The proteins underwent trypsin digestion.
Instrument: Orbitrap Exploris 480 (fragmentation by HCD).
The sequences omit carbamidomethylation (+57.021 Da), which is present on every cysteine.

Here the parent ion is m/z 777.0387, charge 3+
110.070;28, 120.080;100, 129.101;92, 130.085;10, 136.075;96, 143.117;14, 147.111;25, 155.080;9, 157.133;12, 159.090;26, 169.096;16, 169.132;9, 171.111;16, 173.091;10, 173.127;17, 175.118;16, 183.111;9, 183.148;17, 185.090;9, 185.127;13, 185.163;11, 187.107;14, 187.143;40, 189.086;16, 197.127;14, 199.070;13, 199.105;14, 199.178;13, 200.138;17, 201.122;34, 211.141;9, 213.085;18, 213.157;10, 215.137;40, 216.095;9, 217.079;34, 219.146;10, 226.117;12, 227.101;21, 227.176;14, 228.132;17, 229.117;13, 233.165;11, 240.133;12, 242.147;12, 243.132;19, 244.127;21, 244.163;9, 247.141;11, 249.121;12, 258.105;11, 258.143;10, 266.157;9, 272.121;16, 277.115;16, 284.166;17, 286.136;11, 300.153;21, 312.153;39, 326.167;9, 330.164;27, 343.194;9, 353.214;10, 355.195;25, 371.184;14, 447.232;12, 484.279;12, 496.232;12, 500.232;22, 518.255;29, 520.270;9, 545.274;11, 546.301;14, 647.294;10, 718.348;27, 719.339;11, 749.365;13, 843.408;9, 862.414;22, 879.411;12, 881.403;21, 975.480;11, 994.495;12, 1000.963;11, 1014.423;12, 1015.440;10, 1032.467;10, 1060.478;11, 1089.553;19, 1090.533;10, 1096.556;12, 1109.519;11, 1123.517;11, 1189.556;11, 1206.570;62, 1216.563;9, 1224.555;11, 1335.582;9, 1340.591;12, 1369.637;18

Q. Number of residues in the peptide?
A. It contains 19 residues.

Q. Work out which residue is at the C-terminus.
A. Lysine, written K.

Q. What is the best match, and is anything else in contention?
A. DTIFEPEKYPDLYGDVYHK (firm, 99%)

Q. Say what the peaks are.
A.
110.07,immonium H
120.08,immonium F
129.10,y1-H2O
130.09,y1-NH3
136.08,immonium Y
147.11,y1
189.09,a2
199.07,b2-H2O
217.08,b2
266.16,y2-H2O
272.12,int GDV
284.17,y2
312.15,b3-H2O
326.17,int PDL
330.16,b3
355.20,int PEK
447.23,y3
518.26,int PEKY
546.30,y4
718.35,y6
749.37,y12²⁺
862.41,y14²⁺
881.40,y7
994.50,y8
1109.52,y9
1123.52,b9
1189.56,y10-NH3
1206.57,y10
1369.64,y11